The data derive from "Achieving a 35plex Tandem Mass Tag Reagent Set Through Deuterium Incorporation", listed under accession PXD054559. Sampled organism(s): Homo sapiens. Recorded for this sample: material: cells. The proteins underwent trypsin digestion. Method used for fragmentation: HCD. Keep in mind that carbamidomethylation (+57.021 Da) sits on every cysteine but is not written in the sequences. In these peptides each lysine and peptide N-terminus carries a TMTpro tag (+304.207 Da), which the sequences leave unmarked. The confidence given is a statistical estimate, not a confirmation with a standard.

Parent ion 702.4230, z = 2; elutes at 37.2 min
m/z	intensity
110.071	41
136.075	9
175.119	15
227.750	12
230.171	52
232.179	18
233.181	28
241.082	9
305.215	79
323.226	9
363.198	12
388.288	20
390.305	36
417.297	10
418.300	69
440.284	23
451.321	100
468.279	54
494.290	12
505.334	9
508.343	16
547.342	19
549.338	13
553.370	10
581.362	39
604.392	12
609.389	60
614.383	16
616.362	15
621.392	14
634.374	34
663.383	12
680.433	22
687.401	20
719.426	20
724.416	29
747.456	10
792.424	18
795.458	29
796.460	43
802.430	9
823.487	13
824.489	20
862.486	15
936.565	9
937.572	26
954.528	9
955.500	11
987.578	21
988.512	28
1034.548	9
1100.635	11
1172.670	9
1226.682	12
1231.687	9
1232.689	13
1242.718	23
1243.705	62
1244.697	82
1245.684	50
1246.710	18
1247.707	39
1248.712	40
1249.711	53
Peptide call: YLVDGTK 95%
Backbone bonds with an ion: 5 of 6
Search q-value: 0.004
Taxon: Homo sapiens
Peaks accounted for:
y1 451.321
y3 609.389
y4 724.416
y5 823.487
y6 936.565
b1 468.279
b2 581.362
b3 680.433
b4 795.458
a1 440.284
a2 553.370
imm(Y) 136.075
tag ion 305.215